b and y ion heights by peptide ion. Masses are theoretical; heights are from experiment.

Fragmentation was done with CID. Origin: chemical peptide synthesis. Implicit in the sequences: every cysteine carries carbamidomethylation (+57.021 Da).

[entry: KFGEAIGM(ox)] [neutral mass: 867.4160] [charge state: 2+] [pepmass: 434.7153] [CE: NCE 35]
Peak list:
166.05,18[y1+]  223.07,67[y2+]  231.62,1[b4++]  276.17,6[b2+]  333.19,3[b3+]  336.16,15[y3+]  352.19,2[b7++]  407.20,19[y4+]  462.23,15[b4+]  533.27,17[b5+]
536.24,2[y5+]  593.26,8[y6+]  646.36,100[b6+]  703.38,23[b7+]  740.33,1[y7+]

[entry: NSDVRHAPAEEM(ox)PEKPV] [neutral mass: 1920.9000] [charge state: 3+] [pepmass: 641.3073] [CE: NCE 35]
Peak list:
215.14,21[y2+]  317.11,2[b3+]  343.23,4[y3+]  355.17,12[b6++]  390.69,12[b7++]  439.22,3[b8++]  474.74,6[b9++]  539.26,13[b10++]  569.33,20[y5+]  572.28,40[b5+]
603.78,23[b11++]  607.29,8[y11++]  675.82,1[y12++]  677.30,38[b12++]  709.34,9[b6+]  716.36,6[y6+]  753.87,3[y13++]  780.37,37[b7+]  790.34,31[b14++]  803.41,10[y14++]
845.41,17[y7+]  854.39,100[b15++]  860.92,9[y15++]  904.44,4[y16++]  948.46,1[b9+]  974.45,2[y8+]  1045.49,2[y9+]  1077.51,2[b10+]  1142.54,8[y10+]  1206.55,2[b11+]
1353.59,3[b12+]

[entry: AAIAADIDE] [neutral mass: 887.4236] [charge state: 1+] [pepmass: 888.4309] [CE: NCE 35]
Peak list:
256.17,2[b3+]  327.20,6[b4+]  376.17,2[y3+]  398.24,8[b5+]  491.20,2[y4+]  513.27,53[b6+]  562.24,14[y5+]  626.35,100[b7+]  633.27,30[y6+]  741.38,53[b8+]
746.36,12[y7+]  817.39,2[y8+]

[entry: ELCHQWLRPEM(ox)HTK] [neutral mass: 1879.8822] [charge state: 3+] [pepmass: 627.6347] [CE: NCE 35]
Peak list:
248.16,13[y2+]  385.22,13[y3+]  457.73,27[y7++]  514.27,33[y8++]  532.25,13[y4+]  540.22,13[b4+]  562.28,13[b8++]  607.31,73[y9++]  668.28,7[b5+]  671.34,67[y10++]
675.32,13[b10++]  739.87,100[y11++]  758.35,20[y6+]  817.37,13[b12++]  819.89,93[y12++]  854.36,7[b6+]  867.90,47[b13++]  967.45,7[b7+]

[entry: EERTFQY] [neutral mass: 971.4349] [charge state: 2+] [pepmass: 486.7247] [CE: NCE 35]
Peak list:
182.08,95[y1+]  259.09,2[b2+]  310.14,18[y2+]  332.16,7[b5++]  396.19,63[b6++]  415.19,3[b3+]  422.20,2[y6++]  457.21,8[y3+]  516.24,10[b4+]  558.26,2[y4+]
663.31,23[b5+]  714.36,4[y5+]  791.37,100[b6+]

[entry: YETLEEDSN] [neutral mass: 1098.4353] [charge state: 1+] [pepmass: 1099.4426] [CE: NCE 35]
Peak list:
464.16,2[y4+]  507.24,6[b4+]  593.20,18[y5+]  636.29,18[b5+]  706.29,12[y6+]  765.33,20[b6+]  807.34,22[y7+]  880.36,40[b7+]  967.39,100[b8+]

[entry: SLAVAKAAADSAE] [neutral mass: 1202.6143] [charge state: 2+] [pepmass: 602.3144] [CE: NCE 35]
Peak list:
201.12,10[b2+]  219.10,10[y2+]  272.16,15[b3+]  306.13,13[y3+]  371.23,25[b4+]  417.20,2[y9++]  421.16,40[y4+]  442.27,17[b5+]  492.19,77[y5+]  493.27,29[b11++]
502.26,10[y11++]  528.79,40[b12++]  563.23,21[y6+]  570.36,37[b6+]  634.27,13[y7+]  641.40,15[b7+]  712.44,100[b8+]  762.36,19[y8+]  783.47,73[b9+]  833.40,58[y9+]
898.50,37[b10+]  932.47,13[y10+]  985.53,17[b11+]  1003.51,29[y11+]  1056.57,40[b12+]